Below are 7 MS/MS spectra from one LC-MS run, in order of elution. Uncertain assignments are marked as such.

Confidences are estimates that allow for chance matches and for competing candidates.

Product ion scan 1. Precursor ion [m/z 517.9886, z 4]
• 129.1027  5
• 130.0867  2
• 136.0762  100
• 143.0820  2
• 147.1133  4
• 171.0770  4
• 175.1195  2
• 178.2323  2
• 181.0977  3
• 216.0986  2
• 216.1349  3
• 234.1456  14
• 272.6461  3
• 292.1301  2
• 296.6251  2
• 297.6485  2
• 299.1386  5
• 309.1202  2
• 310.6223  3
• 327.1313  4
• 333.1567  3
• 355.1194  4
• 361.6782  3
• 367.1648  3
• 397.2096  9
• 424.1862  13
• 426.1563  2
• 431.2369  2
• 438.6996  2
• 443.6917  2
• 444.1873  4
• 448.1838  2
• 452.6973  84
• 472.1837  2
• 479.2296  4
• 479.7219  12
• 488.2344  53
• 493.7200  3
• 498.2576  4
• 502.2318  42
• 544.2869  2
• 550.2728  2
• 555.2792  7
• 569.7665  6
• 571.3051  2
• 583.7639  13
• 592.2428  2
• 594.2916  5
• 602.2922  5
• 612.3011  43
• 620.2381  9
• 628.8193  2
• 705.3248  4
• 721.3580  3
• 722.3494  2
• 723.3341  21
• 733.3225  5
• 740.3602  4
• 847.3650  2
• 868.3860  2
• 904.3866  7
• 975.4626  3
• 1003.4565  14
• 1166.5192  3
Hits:
1. [Carbamidomethyl]-C[Carbamidomethyl]HAGHLNGVYYQGGTYSK 0.65
2. C[Carbamidomethyl]H[Carbamidomethyl]AGHLNGVYYQGGTYSK 0.10
Same sequence; the site is what is uncertain.
Ions assigned (top candidate): {"147.1133": "y1", "234.1456": "y2", "397.2096": "y3", "498.2576": "y4", "555.2792": "y5", "612.3011": "y6", "740.3602": "y7", "355.1194": "b2", "426.1563": "b3", "620.2381": "b5", "310.6223": "b5²⁺", "733.3225": "b6", "367.1648": "b6²⁺", "847.3650": "b7", "424.1862": "b7²⁺", "904.3866": "b8", "452.6973": "b8²⁺", "1003.4565": "b9", "502.2318": "b9²⁺", "1166.5192": "b10", "583.7639": "b10²⁺", "129.1027": "y1-H2O", "130.0867": "y1-NH3", "216.1349": "y2-H2O", "594.2916": "y6-H2O", "297.6485": "y6-H2O²⁺", "722.3494": "y7-H2O", "723.3341": "y7-NH3", "361.6782": "y7-H2O²⁺", "443.6917": "b8-H2O²⁺", "444.1873": "b8-NH3²⁺", "493.7200": "b9-NH3²⁺", "592.2428": "a5", "705.3248": "a6", "975.4626": "a9", "216.0986": "GGT internal", "292.1301": "YQ internal", "136.0762": "imm(Y)"}

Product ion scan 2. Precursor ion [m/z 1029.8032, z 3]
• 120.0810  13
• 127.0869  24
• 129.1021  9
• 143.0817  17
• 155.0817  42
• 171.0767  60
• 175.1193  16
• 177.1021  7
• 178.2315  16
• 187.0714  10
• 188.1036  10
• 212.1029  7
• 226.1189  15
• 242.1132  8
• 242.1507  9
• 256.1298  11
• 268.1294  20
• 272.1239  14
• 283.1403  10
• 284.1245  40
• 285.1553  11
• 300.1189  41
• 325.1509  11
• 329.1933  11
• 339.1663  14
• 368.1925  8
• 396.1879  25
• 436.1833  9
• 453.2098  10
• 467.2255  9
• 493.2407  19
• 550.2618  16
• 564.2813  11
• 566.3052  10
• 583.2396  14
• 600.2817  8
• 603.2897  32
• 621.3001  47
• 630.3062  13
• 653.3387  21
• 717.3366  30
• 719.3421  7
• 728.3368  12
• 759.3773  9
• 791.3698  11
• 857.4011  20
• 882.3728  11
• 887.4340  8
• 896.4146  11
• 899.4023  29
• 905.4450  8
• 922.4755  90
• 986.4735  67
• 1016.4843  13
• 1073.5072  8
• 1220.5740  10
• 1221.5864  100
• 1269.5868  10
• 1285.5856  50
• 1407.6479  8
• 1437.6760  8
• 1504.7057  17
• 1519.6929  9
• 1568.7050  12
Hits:
1. GP[Oxidation]PGPAGAP[Oxidation]GPQGFQGNPGEP[Oxidation]GEP[Oxidation]GVSGPM[Oxidation]GPR 0.70
Ions assigned: {"175.1193": "y1", "329.1933": "y3", "630.3062": "y6", "717.3366": "y7", "986.4735": "y10", "1285.5856": "y13", "1568.7050": "y16", "171.0767": "b2", "268.1294": "b3", "325.1509": "b4", "493.2407": "b6", "550.2618": "b7", "621.3001": "b8", "791.3698": "b10", "1016.4843": "b12", "1073.5072": "b13", "1220.5740": "b14", "1519.6929": "b17", "566.3052": "y6-CH4SO", "653.3387": "y7-CH4SO", "922.4755": "y10-CH4SO", "1221.5864": "y13-CH4SO", "1407.6479": "y15-CH4SO", "1504.7057": "y16-CH4SO", "603.2897": "b8-H2O", "143.0817": "a2", "226.1189": "GPA internal", "242.1132": "GAP[Oxidation] internal", "283.1403": "GPQ internal", "284.1245": "PGE internal", "300.1189": "GEP[Oxidation] internal", "339.1663": "AP[Oxidation]GP internal", "396.1879": "P[Oxidation]GPQ internal", "453.2098": "P[Oxidation]GPQG internal", "467.2255": "PAGAP[Oxidation]G internal", "583.2396": "PGEP[Oxidation]GE internal", "600.2817": "P[Oxidation]GPQGF internal", "120.0810": "imm(F)"}

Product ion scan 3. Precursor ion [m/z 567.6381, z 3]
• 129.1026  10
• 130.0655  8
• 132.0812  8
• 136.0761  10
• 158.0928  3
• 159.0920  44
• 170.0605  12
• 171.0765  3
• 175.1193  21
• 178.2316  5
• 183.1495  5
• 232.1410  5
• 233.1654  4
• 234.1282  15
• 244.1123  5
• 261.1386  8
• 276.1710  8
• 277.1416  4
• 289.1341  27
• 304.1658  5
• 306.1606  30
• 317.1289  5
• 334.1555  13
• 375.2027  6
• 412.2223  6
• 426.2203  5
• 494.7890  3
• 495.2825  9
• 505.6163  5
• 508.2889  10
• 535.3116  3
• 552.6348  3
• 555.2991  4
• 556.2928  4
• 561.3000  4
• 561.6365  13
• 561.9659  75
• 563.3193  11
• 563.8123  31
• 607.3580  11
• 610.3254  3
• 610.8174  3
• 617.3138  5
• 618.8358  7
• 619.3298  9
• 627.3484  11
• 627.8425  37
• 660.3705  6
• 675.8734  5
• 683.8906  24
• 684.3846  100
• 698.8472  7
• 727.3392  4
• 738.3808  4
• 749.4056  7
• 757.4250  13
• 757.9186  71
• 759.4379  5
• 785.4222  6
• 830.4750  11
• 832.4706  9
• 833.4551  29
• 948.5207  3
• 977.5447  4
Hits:
1. WFLQHRPQ[Deamidated]VGYIR 0.80
2. WFLQ[Deamidated]HRPQVGYIR 0.15
Same sequence; the site is what is uncertain.
Ions assigned (top candidate): {"175.1193": "y1", "508.2889": "y4", "607.3580": "y5", "833.4551": "y7", "495.2825": "y8²⁺", "563.8123": "y9²⁺", "627.8425": "y10²⁺", "684.3846": "y11²⁺", "757.9186": "y12²⁺", "505.6163": "y12³⁺", "334.1555": "b2", "158.0928": "y1-NH3", "555.2991": "y9-NH3²⁺", "619.3298": "y10-NH3²⁺", "675.8734": "y11-NH3²⁺", "749.4056": "y12-NH3²⁺", "426.2203": "b6-NH3²⁺", "617.3138": "b10-NH3²⁺", "698.8472": "b11-NH3²⁺", "306.1606": "a2", "561.6365": "parent-H2O³⁺", "561.9659": "parent-NH3³⁺", "535.3116": "LQHR internal", "136.0761": "imm(Y)", "159.0920": "imm(W)"}

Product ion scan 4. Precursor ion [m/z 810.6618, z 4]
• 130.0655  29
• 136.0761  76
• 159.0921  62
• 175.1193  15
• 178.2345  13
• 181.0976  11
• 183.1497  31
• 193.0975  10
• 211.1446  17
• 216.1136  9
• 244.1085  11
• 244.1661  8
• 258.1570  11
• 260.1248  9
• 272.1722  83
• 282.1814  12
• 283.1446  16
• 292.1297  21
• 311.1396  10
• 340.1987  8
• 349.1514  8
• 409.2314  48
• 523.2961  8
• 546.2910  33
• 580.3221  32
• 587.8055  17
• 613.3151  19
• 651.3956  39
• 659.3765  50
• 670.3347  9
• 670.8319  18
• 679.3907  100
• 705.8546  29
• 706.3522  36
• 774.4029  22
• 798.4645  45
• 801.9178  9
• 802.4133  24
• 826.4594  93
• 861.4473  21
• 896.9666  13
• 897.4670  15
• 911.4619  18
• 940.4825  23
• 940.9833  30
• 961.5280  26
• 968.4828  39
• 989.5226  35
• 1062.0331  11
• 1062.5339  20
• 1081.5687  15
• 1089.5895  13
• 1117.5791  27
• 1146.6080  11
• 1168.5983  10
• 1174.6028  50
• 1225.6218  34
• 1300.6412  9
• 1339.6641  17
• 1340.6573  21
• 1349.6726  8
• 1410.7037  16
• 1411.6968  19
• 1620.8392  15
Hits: no reliable match

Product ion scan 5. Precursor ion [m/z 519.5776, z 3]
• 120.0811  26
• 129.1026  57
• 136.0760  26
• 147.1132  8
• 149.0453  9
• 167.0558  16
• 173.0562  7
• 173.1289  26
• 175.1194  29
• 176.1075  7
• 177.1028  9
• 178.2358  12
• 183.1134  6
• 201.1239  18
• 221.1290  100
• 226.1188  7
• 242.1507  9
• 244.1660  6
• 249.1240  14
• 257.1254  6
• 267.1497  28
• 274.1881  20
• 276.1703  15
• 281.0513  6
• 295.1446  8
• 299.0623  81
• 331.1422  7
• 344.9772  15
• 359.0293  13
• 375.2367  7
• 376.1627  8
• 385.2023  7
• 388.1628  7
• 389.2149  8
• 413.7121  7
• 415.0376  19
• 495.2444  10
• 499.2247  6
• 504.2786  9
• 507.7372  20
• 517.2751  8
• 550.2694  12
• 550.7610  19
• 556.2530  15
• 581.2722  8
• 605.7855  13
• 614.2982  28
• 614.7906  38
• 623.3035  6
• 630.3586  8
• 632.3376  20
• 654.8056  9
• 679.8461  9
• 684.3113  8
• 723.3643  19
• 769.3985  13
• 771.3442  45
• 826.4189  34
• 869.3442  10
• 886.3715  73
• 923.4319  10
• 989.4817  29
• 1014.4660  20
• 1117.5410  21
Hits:
1. TFFFKDSQYW[Dioxidation]R 0.90
Share of listed intensity explained: 36%
Order not fixed by the main ion series: T1-F2, Y9-W10
Ions assigned: {"175.1194": "y1", "556.2530": "y3", "684.3113": "y4", "771.3442": "y5", "886.3715": "y6", "1014.4660": "y7", "507.7372": "y7²⁺", "581.2722": "y8²⁺", "654.8056": "y9²⁺", "249.1240": "b2", "376.1627": "y2-NH3", "869.3442": "y6-NH3", "499.2247": "y7-NH3²⁺", "221.1290": "a2", "120.0811": "imm(F)", "136.0760": "imm(Y)"}

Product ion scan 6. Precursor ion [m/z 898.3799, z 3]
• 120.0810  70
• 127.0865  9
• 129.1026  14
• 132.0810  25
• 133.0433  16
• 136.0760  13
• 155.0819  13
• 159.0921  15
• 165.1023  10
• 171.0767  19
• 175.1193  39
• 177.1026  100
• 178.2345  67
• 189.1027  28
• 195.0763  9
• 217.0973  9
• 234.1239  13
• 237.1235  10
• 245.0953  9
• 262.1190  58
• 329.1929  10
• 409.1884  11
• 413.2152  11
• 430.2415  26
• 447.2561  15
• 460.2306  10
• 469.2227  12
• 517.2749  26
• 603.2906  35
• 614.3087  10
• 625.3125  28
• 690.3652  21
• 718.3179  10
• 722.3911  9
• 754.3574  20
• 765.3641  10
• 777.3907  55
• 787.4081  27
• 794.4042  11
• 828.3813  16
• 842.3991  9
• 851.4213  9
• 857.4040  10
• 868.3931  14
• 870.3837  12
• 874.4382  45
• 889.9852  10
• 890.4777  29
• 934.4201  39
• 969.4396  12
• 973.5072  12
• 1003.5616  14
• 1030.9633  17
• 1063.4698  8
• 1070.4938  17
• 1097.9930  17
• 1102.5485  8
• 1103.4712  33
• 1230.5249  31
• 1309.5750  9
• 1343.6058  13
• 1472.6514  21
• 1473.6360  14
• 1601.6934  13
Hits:
1. [Carbamidomethyl]-FGFC[Carbamidomethyl]PM[Oxidation]AAHEEIC[Carbamidomethyl]TTNEGVMYR 0.55
2. [Carbamidomethyl]-FGFC[Carbamidomethyl]P[Oxidation]MAAHEEIC[Carbamidomethyl]TTNEGVMYR 0.15
Same sequence; the site is what is uncertain.
Ions assigned (top candidate): {"175.1193": "y1", "469.2227": "y3", "625.3125": "y5", "754.3574": "y6", "868.3931": "y7", "969.4396": "y8", "1070.4938": "y9", "1230.5249": "y10", "1343.6058": "y11", "1472.6514": "y12", "1601.6934": "y13", "262.1190": "b2", "409.1884": "b3", "177.1026": "a1", "234.1239": "a2", "120.0810": "imm(F)", "133.0433": "imm(C(cam))", "136.0760": "imm(Y)"}

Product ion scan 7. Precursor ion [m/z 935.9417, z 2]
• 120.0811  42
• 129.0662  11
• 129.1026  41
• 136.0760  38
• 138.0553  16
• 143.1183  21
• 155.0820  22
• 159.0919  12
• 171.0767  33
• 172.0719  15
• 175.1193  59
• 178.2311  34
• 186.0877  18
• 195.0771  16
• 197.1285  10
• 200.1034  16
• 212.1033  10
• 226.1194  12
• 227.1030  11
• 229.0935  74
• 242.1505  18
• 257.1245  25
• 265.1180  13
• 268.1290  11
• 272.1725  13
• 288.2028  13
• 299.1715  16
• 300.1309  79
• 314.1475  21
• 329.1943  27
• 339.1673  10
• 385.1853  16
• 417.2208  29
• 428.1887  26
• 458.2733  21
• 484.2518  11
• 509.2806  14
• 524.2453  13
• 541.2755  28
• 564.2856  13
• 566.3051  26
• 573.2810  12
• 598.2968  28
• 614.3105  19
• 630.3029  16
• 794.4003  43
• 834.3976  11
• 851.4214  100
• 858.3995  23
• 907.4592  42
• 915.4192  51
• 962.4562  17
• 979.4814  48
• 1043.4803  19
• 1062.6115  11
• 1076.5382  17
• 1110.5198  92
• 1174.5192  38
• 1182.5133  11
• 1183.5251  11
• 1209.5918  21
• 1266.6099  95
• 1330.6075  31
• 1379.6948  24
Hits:
1. [Carbamyl]-AGGAQLGVMQGPMGPM[Oxidation]GPR 0.55
2. [Carbamyl]-AGGAQLGVMQGPMGP[Oxidation]MGPR 0.30
Same sequence; the site is what is uncertain.
Ions assigned (top candidate): {"175.1193": "y1", "272.1725": "y2", "329.1943": "y3", "573.2810": "y5", "630.3029": "y6", "858.3995": "y8", "915.4192": "y9", "1043.4803": "y10", "1174.5192": "y11", "1330.6075": "y13", "172.0719": "b2", "229.0935": "b3", "300.1309": "b4", "428.1887": "b5", "541.2755": "b6", "598.2968": "b7", "509.2806": "y5-CH4SO", "566.3051": "y6-CH4SO", "794.4003": "y8-CH4SO", "851.4214": "y9-CH4SO", "979.4814": "y10-CH4SO", "1110.5198": "y11-CH4SO", "1209.5918": "y12-CH4SO", "1266.6099": "y13-CH4SO", "1379.6948": "y14-CH4SO", "524.2453": "b6-NH3", "186.0877": "GGA internal", "257.1245": "GAQ internal", "299.1715": "QLG internal", "314.1475": "GGAQ internal"}

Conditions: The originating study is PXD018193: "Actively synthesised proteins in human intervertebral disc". The analysed material came from Homo sapiens. Experimental condition: material: nucleus pulposus; treatment: ex vivo explant culture with heavy arginine and lysine in hypoxia (1% oxygen); time: 7 days; medium: arginine- and lysine-free alpha-MEM with 10% dialysed FBS, Arg6 and Lys4. Proteins were subjected to digestion with trypsin. Tandem mass spectra were obtained on Orbitrap Fusion Lumos by means of HCD fragmentation.